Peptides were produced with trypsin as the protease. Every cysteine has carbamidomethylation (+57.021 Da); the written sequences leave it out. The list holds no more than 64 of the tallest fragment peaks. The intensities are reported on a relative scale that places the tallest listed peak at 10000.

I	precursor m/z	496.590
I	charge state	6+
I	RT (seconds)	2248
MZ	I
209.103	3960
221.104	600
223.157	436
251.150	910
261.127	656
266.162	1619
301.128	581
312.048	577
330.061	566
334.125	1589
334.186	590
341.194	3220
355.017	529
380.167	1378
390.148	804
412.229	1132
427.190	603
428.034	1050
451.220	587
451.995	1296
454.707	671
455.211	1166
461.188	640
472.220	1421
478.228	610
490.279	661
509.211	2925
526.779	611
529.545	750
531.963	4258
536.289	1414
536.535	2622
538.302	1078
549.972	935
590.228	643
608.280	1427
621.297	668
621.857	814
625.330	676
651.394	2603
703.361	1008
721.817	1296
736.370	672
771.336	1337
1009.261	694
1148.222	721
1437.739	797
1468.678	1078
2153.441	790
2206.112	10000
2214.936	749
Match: HGGQEVYHIHM(+15.99)HLLGGRPLGPM(+15.99)LAHKG
How sure: 0.90
Lower-ranked matches: none
Calculated mass: 2973.4967 Da | Share of listed intensity explained: 34% | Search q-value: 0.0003 | Neutral mass: 2973.496 Da | Order not shown by the fragments: H1-Q4, I9-H12, L13-G20, P21-L23, H25-G27
Identified fragments:
mz,ion
2206.112,b20
341.194,y3
509.211,b5
608.280,b6
380.167,b4
771.336,b7
721.817,b12²⁺
412.229,y4
454.707,b8²⁺